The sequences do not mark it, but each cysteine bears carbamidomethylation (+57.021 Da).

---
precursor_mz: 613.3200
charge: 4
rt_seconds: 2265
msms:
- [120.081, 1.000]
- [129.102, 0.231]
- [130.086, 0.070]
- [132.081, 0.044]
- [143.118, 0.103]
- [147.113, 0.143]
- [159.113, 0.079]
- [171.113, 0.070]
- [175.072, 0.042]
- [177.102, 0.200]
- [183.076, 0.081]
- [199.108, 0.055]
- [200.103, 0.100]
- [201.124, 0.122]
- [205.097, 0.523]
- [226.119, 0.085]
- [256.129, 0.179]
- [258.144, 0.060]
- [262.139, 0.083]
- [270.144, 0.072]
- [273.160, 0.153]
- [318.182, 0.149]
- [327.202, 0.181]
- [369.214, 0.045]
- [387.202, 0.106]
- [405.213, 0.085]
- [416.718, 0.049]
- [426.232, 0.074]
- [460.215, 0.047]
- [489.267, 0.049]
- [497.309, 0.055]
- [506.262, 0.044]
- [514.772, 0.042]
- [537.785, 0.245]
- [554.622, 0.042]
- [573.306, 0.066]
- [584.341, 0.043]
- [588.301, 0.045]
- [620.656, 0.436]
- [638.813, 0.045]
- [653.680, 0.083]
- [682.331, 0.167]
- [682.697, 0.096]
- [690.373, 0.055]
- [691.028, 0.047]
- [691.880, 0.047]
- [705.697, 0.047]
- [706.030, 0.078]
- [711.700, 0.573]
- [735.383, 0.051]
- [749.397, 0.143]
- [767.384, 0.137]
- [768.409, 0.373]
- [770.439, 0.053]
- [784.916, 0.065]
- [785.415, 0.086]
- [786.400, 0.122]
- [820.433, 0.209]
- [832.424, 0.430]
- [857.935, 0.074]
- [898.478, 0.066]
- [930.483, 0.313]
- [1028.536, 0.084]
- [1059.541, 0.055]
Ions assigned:
147.113	y1+
262.139	y2+
489.267	y4+
832.424	y7+
416.718	y7++
537.785	y9++
638.813	y11++
682.331	y12++
767.384	y14++
554.622	y15+++
588.301	y16+++
930.483	y17++
620.656	y17+++
653.680	y18+++
682.697	y19+++
711.700	y20+++
749.397	y21+++
768.409	y22+++
205.097	b2+
318.182	b3+
405.213	b4+
129.102	y1-H2O+
130.086	y1-NH3+
735.383	y14-CH4SO++
898.478	y17-CH4SO++
387.202	b4-H2O+
573.306	b6-H2O+
177.102	a2+
143.118	GI-CO internal
171.113	GI internal
175.072	SS internal
199.108	PT internal
201.124	IS internal
258.144	GIS internal
327.202	PTK internal
497.309	PTKGL internal
584.341	PTKGLS internal
120.081	F immonium
First choice: FGISSVPTKGLSSDNKPM(ox)VNLDK
Chance of being right: 99%
Mods: oxidation on M18; Formula: C106H176N28O36S; Error: -0.6 ppm; Backbone bonds with an ion: 16 of 22; Organism: Homo sapiens; Order taken from the database: G10-L11, S13-D14, N15-K16, P17-V19, N20-L21

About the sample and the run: The sample material stems from Homo sapiens. Enzyme used for proteolysis: trypsin. Fragmentation used: HCD.